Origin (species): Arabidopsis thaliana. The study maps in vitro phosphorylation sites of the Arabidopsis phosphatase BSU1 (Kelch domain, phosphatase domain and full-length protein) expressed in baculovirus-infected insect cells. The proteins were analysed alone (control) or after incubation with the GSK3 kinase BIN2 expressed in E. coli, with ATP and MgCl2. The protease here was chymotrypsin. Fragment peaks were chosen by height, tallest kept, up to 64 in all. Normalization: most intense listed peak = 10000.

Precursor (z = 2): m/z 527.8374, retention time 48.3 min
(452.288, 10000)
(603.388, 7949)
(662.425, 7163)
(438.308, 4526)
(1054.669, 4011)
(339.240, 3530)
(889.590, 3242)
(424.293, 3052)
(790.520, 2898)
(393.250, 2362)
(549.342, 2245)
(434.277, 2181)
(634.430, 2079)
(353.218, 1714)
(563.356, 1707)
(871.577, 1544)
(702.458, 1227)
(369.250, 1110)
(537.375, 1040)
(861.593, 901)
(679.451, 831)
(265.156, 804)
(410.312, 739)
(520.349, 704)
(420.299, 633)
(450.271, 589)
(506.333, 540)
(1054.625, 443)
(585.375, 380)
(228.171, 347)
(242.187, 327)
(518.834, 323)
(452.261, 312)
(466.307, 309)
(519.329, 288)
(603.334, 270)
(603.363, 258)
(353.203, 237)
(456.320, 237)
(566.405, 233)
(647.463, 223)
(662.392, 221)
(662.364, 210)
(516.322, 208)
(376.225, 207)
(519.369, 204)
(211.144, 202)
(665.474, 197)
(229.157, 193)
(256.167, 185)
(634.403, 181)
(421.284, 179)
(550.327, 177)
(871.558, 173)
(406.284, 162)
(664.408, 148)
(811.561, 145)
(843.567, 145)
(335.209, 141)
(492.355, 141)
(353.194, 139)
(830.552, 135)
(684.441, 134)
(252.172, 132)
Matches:
  (-17.03)-QLKVPIKVF - 99%
Mass error: +1.5 ppm
Intensity explained: 83%
Bonds covered: 7 of 8
Observed mass: 1053.660 Da
Interpreted peaks:
  452.288 b4
  603.388 y5
  662.425 b6
  438.308 internal LKVP
  1054.669 precursor
  339.240 internal PIK
  889.590 b8
  424.293 a4
  790.520 b7
  393.250 y3
  549.342 b5
  434.277 b4-H2O
  634.430 a6
  353.218 b3
  871.577 b8-H2O
  702.458 y6
  861.593 a8
  265.156 y2
  506.333 y4
  228.171 internal KV
  242.187 internal LK
  518.834 precursor-H2O²⁺
  519.329 precursor-NH3²⁺
  376.225 y3-NH3
  211.144 internal PI
  335.209 b3-H2O
  830.552 y7